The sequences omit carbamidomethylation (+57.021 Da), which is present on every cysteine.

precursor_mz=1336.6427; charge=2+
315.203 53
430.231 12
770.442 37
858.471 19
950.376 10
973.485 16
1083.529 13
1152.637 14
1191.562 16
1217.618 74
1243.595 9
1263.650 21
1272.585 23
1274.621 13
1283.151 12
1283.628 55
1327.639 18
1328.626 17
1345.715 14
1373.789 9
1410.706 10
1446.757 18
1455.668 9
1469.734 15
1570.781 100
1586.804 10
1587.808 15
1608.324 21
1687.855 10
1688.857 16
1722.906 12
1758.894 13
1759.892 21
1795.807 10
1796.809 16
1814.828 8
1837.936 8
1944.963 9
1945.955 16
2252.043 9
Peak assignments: y7 (858.471); y8 +D (973.485); y10 +PF (1217.618); y11 +K (1345.715); y12 +T (1446.757); y14 +YL (1722.906); y15 +D (1837.936); y22 2+ (1243.595); b10 (950.376); b14 (1455.668); b17 +PFD (1814.828); b17-H2O (1796.809); precursor-H2O 2+ (1327.639)
Peptide call: VSGFNSGADDYLTKPFDLEELQAR
Reliability: 0.90
PTMs: none
Molecular formula: C118H178N30O41
Calculated monoisotopic mass: 2671.2766 Da
Mass error: -2.1 ppm
Cleavages seen: 8 of 23
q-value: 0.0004
Precursor neutral mass: 2671.271 Da
Order taken from the database: V1-S2, G3-D9, Y11-L12, P15-F16, L18-R24

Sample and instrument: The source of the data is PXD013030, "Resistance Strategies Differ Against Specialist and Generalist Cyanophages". Peptides were generated by digestion with trypsin. MS instrument: Q Exactive | fragmentation: HCD.